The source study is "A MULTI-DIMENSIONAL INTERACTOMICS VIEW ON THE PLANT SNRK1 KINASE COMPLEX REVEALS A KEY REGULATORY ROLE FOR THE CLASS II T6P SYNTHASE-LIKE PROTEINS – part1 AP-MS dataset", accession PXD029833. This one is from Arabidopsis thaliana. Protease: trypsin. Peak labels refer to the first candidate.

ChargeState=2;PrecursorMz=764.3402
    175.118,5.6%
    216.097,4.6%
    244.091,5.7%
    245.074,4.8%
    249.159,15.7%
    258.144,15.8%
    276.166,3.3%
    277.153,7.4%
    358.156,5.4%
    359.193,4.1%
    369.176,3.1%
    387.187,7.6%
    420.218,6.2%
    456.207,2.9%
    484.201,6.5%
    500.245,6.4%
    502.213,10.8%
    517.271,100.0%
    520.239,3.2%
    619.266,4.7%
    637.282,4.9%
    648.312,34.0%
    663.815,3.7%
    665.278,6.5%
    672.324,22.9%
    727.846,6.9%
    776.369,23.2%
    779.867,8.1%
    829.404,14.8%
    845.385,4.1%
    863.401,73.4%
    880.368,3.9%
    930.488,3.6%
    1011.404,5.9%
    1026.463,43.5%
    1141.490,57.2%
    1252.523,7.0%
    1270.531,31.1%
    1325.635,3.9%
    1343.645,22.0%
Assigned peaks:
ion	m/z
y1 +R	175.118
y2 +T	276.166
y4 +GS	420.218
y5 +P	517.271
y6 +M	648.312
y7 +Q	776.369
y8 +S	863.401
y9 +Y	1026.463
y10 +D	1141.490
y11 +E	1270.531
b3 +SGL	258.144
b4 +E	387.187
b5 +D	502.213
b6 +Y	665.278
b8 +SQ	880.368
b9 +M	1011.404
y5-NH3	500.245
y8-H2O	845.385
b4-H2O	369.176
b5-H2O	484.201
a4	359.193
a6	637.282
SQ internal	216.097
ED internal	245.074
Peptide call: SGLEDYSQMPGSTR
ID confidence: 99%
Mods: none
Molecular formula: C62H98N18O25S
Error: -0.8 ppm
Share of listed intensity explained: 77%
Cleavages seen: 10 of 13
Neutral mass: 1526.666 Da